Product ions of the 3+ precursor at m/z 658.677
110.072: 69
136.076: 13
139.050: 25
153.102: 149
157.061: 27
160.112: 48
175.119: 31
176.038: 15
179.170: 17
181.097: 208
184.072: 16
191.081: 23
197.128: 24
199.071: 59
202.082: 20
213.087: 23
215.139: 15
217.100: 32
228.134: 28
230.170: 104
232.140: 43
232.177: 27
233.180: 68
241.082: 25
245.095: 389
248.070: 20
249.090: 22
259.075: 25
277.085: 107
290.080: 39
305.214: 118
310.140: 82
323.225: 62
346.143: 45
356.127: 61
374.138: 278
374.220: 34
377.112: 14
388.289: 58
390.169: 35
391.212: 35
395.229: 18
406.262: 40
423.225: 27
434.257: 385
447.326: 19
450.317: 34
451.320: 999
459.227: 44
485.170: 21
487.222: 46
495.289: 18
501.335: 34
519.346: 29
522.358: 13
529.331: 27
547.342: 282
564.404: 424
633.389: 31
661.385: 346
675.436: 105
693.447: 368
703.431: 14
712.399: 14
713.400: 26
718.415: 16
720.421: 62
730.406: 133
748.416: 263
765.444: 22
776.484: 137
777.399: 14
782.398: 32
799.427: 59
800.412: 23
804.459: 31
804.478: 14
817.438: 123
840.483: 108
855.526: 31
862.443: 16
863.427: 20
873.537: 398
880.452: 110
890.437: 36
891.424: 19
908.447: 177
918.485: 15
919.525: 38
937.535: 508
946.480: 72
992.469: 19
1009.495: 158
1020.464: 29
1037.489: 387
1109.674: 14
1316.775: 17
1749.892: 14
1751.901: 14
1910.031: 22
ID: (tmtpro)-ELNSC(cam)EPM(ox)EIK(tmtpro)
Confidence: 0.99
Next best: -
Modifications: a TMTpro tag on the N-terminus, carbamidomethylation on C5, oxidation on M8 and a TMTpro tag on K11; Calculated mass: 1973.0095 Da; Intensity explained: 76%; Bond coverage: 10 of 10; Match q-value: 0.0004; Protein: E1 ubiquitin-activating enzyme (UBA1, A0A9F5IFX0); Location: 258-268; Taxon: Python bivittatus
Labelled peaks: 184.072 NS-H2O internal, 202.082 NS internal, 217.100 PM(ox)-CO internal, 228.134 LN internal, 245.095 PM(ox) internal, 248.070 SC(cam) internal, 249.090 M(ox)E-CO internal, 259.075 M(ox)E-H2O internal, 277.085 M(ox)E internal, 290.080 C(cam)E internal, 305.214 intact tag, 356.127 EPM(ox)-H2O internal, 374.138 EPM(ox) internal, 377.112 SC(cam)E internal, 390.169 M(ox)EI internal, 406.262 a1, 434.257 b1, 451.320 y1, 487.222 PM(ox)EI internal, 519.346 a2, 529.331 b2-H2O, 547.342 b2, 564.404 y2, 633.389 a3, 661.385 b3, 675.436 y3-H2O, 693.447 y3, 720.421 a4, 730.406 b4-H2O, 748.416 b4, 776.484 y4-CH4SO, 840.483 y4, 873.537 y5-CH4SO, 880.452 a5, 890.437 b5-H2O, 891.424 b5-NH3, 908.447 b5, 919.525 y5-H2O, 937.535 y5, 1009.495 a6, 1020.464 b6-NH3, 1037.489 b6

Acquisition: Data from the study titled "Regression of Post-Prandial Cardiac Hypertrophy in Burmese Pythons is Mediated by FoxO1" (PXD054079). organism=Python bivittatus. Sample conditions: material: heart ventricle tissue; mixed: pooled feeding timepoints (TMT multiplex). The digesting enzyme was trypsin. The mass spectrometer was Q Exactive HF-X. The peak lists were processed by MaxQuant, which moves fragments of known charge to their 1+ m/z.